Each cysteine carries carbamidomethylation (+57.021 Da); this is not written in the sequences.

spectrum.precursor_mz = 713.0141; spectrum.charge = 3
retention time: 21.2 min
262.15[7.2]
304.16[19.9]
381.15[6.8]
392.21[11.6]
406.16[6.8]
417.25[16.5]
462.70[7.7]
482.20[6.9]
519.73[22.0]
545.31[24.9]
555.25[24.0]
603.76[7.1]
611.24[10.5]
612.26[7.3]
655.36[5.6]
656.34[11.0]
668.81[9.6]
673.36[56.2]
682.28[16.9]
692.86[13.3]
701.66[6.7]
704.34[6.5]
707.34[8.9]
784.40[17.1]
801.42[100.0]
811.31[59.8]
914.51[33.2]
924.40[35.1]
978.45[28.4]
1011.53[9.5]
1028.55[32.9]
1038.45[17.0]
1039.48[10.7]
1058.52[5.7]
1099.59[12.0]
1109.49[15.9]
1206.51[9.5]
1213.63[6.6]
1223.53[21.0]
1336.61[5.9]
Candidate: NEHTEAELNANIQQQLER, probability 99%
Modified residues: none | Share of listed intensity explained: 80% | Cleavages seen: 14 of 17 | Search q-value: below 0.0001 | Neutral mass: 2136.020 Da | Residues whose order the peaks leave open: N1-H3, E17-R18
Interpreted peaks: y6 = 801.42, y5 = 673.36, b8 = 924.40, y7 = 914.51, y8 = 1028.55, y4 = 545.31, b10^2 = 555.25, b9^2 = 519.73, b11 = 1223.53, y2 = 304.16, y6-NH3 = 784.40, b9 = 1038.45, b6 = 682.28, y3 = 417.25, b10 = 1109.49, y9 = 1099.59, y6-H2O^2 = 392.21, y5-NH3 = 656.34, b5 = 611.24, b12^2 = 668.81, b11-NH3 = 1206.51, y8-NH3 = 1011.53, precursor-NH3^3 = 707.34, b8^2 = 462.70, b11-NH3^2 = 603.76, b4 = 482.20, b3 = 381.15, b7^2 = 406.16, y10 = 1213.63, b12 = 1336.61, y5-H2O = 655.36

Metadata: The biological material was derived from Myxococcus xanthus DK 1622. The protease here was trypsin. Measured on Orbitrap Exploris 480 (HCD).